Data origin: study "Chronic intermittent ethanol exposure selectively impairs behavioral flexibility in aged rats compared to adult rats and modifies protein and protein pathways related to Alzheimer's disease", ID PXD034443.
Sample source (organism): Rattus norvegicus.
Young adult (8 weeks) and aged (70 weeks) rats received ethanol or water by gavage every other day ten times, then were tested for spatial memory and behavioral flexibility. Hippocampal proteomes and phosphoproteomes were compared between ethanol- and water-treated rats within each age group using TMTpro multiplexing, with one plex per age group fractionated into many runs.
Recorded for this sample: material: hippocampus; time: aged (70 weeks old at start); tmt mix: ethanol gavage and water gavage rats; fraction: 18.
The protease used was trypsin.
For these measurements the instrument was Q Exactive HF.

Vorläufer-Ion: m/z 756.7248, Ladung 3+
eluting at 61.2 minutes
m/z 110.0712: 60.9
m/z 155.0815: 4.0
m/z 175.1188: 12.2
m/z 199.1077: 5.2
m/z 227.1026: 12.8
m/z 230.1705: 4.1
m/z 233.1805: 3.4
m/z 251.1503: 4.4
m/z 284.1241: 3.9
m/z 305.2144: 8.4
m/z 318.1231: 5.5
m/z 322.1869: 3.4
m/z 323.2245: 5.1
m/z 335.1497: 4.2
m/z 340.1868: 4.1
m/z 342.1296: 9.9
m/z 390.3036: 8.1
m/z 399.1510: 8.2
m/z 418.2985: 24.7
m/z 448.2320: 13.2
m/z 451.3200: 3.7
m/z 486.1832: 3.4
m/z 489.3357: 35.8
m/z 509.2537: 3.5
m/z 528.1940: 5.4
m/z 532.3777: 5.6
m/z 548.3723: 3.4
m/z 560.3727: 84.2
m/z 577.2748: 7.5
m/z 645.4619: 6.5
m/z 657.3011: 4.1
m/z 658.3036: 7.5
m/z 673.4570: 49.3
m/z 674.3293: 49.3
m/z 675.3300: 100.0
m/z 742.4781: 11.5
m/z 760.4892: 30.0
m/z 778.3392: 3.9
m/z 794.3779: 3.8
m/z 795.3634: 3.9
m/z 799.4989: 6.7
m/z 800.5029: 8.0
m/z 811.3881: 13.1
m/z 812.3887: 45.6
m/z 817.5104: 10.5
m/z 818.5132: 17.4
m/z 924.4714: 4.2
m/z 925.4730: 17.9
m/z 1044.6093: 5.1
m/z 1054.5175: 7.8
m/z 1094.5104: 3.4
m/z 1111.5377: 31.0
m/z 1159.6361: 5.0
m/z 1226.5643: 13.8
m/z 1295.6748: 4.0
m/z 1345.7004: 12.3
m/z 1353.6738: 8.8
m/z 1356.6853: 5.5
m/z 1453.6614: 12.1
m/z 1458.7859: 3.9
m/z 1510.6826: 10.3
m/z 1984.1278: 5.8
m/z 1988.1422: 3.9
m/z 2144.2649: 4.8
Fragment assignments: 175.1188 -> y1 | 335.1497 -> y2 | 448.2320 -> y3 | 577.2748 -> y4 | 674.3293 -> y5 | 811.3881 -> y6 | 924.4714 -> y7 | 418.2985 -> b1 | 489.3357 -> b2 | 560.3727 -> b3 | 673.4570 -> b4 | 760.4892 -> b5 | 817.5104 -> b6 | 318.1231 -> y2-NH3 | 657.3011 -> y5-NH3 | 742.4781 -> b5-H2O | 799.4989 -> b6-H2O | 390.3036 -> a1 | 532.3777 -> a3 | 645.4619 -> a4 | 155.0815 -> internal GP | 199.1077 -> internal PE-CO | 227.1026 -> internal PE | 251.1503 -> internal IH | 284.1241 -> internal GPE | 340.1868 -> internal PEI | 342.1296 -> internal PED | 399.1510 -> internal GPED | 528.1940 -> internal PEDGE | 110.0712 -> immonium H | 305.2144 -> cleaved tag
Candidate: [TMTpro]-LAAISGPEDGEIHPEIC[Carbamidomethyl]R
Match confidence: near certain, 99%
Other candidates: -
Modifications: a TMTpro tag on the N-terminus and carbamidomethylation on C17 | Chemical formula: C91[13C]7H159N25[15N]2O32S | Monoisotopic mass: 2267.1541 Da | Precursor mass error: -0.7 ppm | Protein: Regulator of G-protein signaling 7-binding protein (Rgs7bp, Q5FVH8) | Location: 106-123 | Organism: Rattus norvegicus | Order taken from the database: P7-E11